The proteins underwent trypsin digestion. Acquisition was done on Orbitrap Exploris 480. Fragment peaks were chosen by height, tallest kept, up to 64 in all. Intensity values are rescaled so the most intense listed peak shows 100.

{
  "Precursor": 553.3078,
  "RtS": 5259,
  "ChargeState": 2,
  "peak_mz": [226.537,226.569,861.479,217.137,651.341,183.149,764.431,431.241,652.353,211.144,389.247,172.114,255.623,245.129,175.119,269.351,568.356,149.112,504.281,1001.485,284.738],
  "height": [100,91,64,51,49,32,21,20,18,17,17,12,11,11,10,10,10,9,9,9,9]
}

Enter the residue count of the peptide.
9 residues in total.

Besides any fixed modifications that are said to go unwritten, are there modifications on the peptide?
No, none to report.

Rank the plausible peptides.
MIPLFDLTR
Est. probability: 99%
Next best: n/a

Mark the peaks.
861.479 y7; 217.137 a2; 651.341 y5; 183.149 internal IP-CO; 764.431 y6; 431.241 y7 2+; 211.144 internal IP; 389.247 y3; 245.129 b2; 175.119 y1; 504.281 y4

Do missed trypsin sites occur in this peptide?
The peptide contains none.